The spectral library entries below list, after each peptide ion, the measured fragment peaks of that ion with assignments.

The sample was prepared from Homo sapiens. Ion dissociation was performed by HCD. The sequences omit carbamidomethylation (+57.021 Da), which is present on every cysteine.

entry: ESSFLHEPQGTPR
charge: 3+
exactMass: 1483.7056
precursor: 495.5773
peak_list:
  110.0718: 29  # imm H
  120.0811: 83  # imm F
  126.0553: 14
  129.1024: 26
  166.0614: 7
  171.0764: 21
  175.1194: 15  # y1
  181.0608: 8
  189.0869: 10  # a2
  189.1017: 5
  199.0717: 11  # b2-H2O
  207.1132: 31  # y4-NH3^2
  215.1387: 7
  234.1237: 9
  235.1074: 6  # internal SF
  237.1595: 14
  239.1134: 11  # internal HE-CO
  243.1342: 12
  249.0983: 7  # internal HE-H2O
  251.1504: 38  # internal LH
  255.1454: 18  # y2-NH3
  255.1711: 10
  267.1093: 28  # internal HE
  270.1809: 24
  272.1716: 28  # y2
  281.1141: 8
  284.0094: 8
  338.2434: 11
  369.1548: 8
  380.1937: 30  # internal LHE
  383.2655: 23
  386.2167: 4
  387.1655: 9
  398.2201: 7  # internal FLH
  405.1767: 8
  412.2307: 17  # y4-H2O
  430.2407: 57  # y4
  443.2209: 24
  451.3273: 7
  452.7173: 12  # y8-NH3^2
  454.9736: 22
  461.2299: 27  # y8^2
  465.9529: 6
  471.9909: 8
  477.8246: 10
  485.2501: 9  # internal SFLH
  508.7697: 18  # y9-H2O^2
  517.7737: 16  # y9^2
  527.2608: 6  # internal FLHE
  541.2729: 25  # y5-NH3
  558.2985: 15  # y5
  591.3057: 7  # y10^2
  614.2950: 10
  620.3156: 17
  634.8229: 10  # y11^2
  637.3412: 7  # y6-H2O
  638.3246: 9  # y6-NH3
  655.3534: 100  # y6
  683.3148: 7  # b6-H2O
  766.3844: 19  # y7-H2O
  784.3970: 35  # y7
  812.3596: 21  # b7-H2O
  921.4485: 14  # y8
  922.4644: 7
Conf.: almost certain